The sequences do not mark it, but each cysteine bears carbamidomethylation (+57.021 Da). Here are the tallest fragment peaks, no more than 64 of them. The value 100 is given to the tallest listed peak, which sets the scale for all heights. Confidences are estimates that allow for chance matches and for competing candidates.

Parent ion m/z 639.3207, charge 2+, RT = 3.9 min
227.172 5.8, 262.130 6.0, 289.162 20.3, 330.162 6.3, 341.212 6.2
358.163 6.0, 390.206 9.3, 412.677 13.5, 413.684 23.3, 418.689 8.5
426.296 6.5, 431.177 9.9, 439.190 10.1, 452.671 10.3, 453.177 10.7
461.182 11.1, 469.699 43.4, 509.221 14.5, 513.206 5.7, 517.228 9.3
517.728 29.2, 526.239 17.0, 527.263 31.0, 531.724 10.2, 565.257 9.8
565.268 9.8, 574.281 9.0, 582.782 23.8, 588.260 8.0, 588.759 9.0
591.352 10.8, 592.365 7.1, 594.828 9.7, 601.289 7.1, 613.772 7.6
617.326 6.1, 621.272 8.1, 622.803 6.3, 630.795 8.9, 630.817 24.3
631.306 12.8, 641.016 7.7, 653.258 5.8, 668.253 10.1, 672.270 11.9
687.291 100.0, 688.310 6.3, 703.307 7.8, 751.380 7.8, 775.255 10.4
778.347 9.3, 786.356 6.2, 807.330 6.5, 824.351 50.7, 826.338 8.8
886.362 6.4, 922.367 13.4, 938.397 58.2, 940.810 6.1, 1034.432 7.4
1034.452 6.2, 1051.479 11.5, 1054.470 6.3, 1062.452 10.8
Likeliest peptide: ILINHCHTNR - firm
Molecular formula: C53H88N20O15S
Theoretical neutral mass: 1276.6459 Da
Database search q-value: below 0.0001
Observed mass: 1276.627 Da
Residues whose order the peaks leave open: N9-R10
Identified fragments: b_2 227.172 | y_2 289.162 | LIN internal 341.212 | y_3 390.206 | y_6^2 412.677 | y_7-NH3^2 461.182 | y_7^2 469.699 | y_8-H2O^2 517.228 | y_8-NH3^2 517.728 | y_8^2 526.239 | y_4 527.263 | y_9-NH3^2 574.281 | y_9^2 582.782 | b_5 591.352 | prec-NH3^2 630.817 | y_5 687.291 | b_6 751.380 | y_6-NH3 807.330 | y_6 824.351 | y_7 938.397 | y_8-NH3 1034.452 | y_8 1051.479

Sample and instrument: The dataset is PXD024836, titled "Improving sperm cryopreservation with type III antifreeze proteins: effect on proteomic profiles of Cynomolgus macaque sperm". Recorded for this sample: organism: Macaca fascicularis; material: sperm. Proteins were cut into peptides with trypsin. Acquired on timsTOF Pro.